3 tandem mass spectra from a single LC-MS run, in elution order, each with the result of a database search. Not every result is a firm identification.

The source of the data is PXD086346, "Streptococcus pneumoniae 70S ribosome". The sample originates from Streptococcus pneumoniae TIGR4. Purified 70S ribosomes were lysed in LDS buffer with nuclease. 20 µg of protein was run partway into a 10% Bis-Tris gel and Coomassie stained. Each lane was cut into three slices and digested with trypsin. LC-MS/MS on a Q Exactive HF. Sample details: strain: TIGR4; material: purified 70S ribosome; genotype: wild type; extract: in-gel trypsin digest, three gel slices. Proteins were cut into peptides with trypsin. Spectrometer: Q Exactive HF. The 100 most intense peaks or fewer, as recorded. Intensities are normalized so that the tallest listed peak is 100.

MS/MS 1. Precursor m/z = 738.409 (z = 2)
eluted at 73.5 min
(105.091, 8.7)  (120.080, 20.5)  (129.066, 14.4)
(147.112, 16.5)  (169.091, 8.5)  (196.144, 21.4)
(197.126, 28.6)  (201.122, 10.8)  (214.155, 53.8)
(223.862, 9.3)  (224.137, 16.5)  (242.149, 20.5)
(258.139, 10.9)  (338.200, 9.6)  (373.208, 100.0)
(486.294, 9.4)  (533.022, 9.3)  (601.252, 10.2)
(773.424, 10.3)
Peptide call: QILSNFSLSIPEK (90%)
PTMs: none | Monoisotopic mass: 1474.8031 Da | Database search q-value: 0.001 | Protein: Amino acid ABC transporter, ATP-binding protein (SP_1501, A0A0H2UR17) | Protein positions: 15-27 | Neutral mass: 1474.803 Da
Peak annotations:
m/z 120.080: imm(F)
m/z 147.112: y1
m/z 201.122: LS internal
m/z 214.155: a2
m/z 224.137: b2-H2O
m/z 242.149: b2
m/z 373.208: y3
m/z 486.294: y4

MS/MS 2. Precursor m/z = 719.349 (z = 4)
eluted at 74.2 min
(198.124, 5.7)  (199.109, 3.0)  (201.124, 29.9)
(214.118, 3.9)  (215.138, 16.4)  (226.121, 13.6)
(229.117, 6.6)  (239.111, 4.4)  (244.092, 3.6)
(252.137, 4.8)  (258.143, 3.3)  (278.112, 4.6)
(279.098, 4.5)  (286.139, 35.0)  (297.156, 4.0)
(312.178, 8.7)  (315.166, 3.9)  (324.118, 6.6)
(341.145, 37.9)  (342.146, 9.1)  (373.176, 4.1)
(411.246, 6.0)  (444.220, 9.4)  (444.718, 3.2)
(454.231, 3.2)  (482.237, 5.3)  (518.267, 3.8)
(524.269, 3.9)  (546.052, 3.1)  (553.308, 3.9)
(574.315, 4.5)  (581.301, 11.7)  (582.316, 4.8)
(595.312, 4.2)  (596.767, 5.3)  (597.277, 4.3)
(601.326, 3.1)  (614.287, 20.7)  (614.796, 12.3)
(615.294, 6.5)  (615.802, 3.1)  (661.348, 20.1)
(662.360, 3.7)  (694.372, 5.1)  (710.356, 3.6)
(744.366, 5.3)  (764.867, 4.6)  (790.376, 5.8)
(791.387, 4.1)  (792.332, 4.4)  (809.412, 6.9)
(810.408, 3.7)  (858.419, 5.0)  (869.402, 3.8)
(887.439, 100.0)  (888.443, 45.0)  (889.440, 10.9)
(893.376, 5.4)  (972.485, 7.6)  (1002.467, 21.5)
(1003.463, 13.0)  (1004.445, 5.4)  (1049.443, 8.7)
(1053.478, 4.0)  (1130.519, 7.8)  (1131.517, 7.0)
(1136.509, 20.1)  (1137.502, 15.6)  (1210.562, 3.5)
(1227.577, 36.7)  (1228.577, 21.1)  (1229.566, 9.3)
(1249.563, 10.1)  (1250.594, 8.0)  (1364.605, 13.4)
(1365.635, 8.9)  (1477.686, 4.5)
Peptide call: GLDISGVTHVYNYDIPQDPESYVHR (90%)
PTMs: none | Monoisotopic mass: 2873.3620 Da | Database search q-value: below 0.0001 | Protein: DEAD-box ATP-dependent RNA helicase CshA (cshA, P0A4D7) | Protein positions: 302-326 | Neutral mass: 2873.367 Da
Peak annotations:
m/z 198.124: PQ-CO internal
m/z 201.124: IS internal
m/z 226.121: PQ internal
m/z 229.117: LD internal
m/z 239.111: TH internal
m/z 244.092: QD internal
m/z 258.143: a3
m/z 278.112: YN internal
m/z 279.098: YD internal
m/z 286.139: b3
m/z 312.178: y2
m/z 341.145: PQD internal
m/z 342.146: PQD internal M+1
m/z 411.246: y3
m/z 444.220: y7(2+)
m/z 444.718: y7(2+) M+1
m/z 454.231: DIPQ internal
m/z 574.315: y4
m/z 614.287: y10(2+)
m/z 661.348: y5
m/z 710.356: b13(2+)
m/z 790.376: y6
m/z 887.439: y7
m/z 888.443: y7 M+1
m/z 889.440: y7 M+2
m/z 1002.467: y8
m/z 1003.463: y8 M+1
m/z 1130.519: y9
m/z 1131.517: y9 M+1
m/z 1210.562: y10-NH3
m/z 1227.577: y10
m/z 1228.577: y10 M+1

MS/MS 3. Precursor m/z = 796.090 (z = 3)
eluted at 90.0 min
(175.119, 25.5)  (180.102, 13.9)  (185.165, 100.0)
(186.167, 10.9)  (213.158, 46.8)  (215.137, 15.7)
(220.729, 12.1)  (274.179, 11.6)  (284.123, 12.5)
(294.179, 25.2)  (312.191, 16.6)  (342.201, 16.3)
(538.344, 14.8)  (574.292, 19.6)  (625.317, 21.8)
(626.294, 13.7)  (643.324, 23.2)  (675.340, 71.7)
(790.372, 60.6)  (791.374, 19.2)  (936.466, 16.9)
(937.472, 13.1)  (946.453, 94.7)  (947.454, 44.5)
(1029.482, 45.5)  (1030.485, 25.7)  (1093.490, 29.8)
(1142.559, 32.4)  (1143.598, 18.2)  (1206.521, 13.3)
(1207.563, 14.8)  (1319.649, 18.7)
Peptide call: VIEATEPLTILLM(ox)GVDTGNVER (45%); else VIEATEPITILLM(ox)GVDTGNVER (45%)
I/L variants: identical fragment masses.
Neutral mass: 2385.248 Da
Peak annotations for the leading candidate:
m/z 175.119: y1
m/z 185.165: a2
m/z 186.167: a2 M+1
m/z 213.158: b2
m/z 215.137: LT internal
m/z 294.179: PLT-H2O internal
m/z 312.191: PLT internal
m/z 342.201: b3
m/z 574.292: y5
m/z 625.317: b6-H2O
m/z 643.324: b6
m/z 675.340: y6
m/z 790.372: y7
m/z 791.374: y7 M+1
m/z 946.453: y9
m/z 947.454: y9 M+1
m/z 1093.490: y10
m/z 1319.649: y12